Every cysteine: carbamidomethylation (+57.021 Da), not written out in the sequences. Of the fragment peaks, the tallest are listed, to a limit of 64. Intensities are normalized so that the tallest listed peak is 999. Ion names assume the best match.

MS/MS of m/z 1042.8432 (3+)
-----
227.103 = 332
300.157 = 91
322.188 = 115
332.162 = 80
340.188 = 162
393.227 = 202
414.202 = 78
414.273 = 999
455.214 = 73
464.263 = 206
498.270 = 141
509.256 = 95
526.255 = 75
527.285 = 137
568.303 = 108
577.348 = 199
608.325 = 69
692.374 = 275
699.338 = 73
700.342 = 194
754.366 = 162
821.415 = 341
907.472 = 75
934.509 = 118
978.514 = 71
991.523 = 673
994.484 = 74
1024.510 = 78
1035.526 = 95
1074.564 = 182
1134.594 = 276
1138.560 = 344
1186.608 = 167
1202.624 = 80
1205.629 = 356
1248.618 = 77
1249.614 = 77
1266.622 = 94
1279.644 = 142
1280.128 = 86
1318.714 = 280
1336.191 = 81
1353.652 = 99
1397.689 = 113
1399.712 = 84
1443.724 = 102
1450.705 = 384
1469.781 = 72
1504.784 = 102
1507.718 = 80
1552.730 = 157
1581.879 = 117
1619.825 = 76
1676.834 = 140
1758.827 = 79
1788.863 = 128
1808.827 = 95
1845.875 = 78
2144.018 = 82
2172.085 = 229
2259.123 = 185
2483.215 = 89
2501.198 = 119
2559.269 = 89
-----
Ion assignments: 322.188 -> y2; 393.227 -> y3; 464.263 -> y4; 577.348 -> y5; 692.374 -> y6; 821.415 -> y7; 934.509 -> y8; 991.523 -> y9; 1138.560 -> y10; 1266.622 -> y11; 1353.652 -> y12; 1450.705 -> y13; 1507.718 -> y14; 754.366 -> y14(2+); 1808.827 -> y17; 2501.198 -> y25; 300.157 -> b3; 414.202 -> b4; 527.285 -> b5; 907.472 -> b9; 978.514 -> b10; 1035.526 -> b11; 1134.594 -> b12; 1205.629 -> b13; 1318.714 -> b14; 1504.784 -> b16; 1619.825 -> b17; 1676.834 -> b18; 1074.564 -> y10-CH4SO; 1202.624 -> y11-CH4SO; 1248.618 -> y11-H2O; 1443.724 -> y14-CH4SO; 509.256 -> b11-H2O(2+); 1249.614 -> y11-H2O+i
ID: ADLNLVGSHAGVAIGEDGPSQM(ox)GLEDLAAFR
Confidence in the match: confident, 99%
Competing matches: none in contention
Elemental formula: C133H212N38O47S | Monoisotopic mass: 3125.5088 Da | Precursor error: -0.3 ppm | Explained intensity: 57% | Backbone bonds with an ion: 24 of 30 | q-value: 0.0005 | Protein match: Transketolase 2 (tktB, A0ABY3YVY9) | Residues: 407-437 | Observed mass: 3125.508 Da | Stretches of unproven order: A1-L3, G7-H9, G15-E16, F30-R31

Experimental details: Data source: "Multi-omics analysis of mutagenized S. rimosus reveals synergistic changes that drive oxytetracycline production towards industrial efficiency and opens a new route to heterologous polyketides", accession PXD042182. Taxon: Streptomyces rimosus subsp. rimosus. Conditions of this sample: material: cells. The digest was prepared with trypsin. The peptides were measured on Q Exactive HF. The software merged each recognised isotope cluster into one peak at charge 1.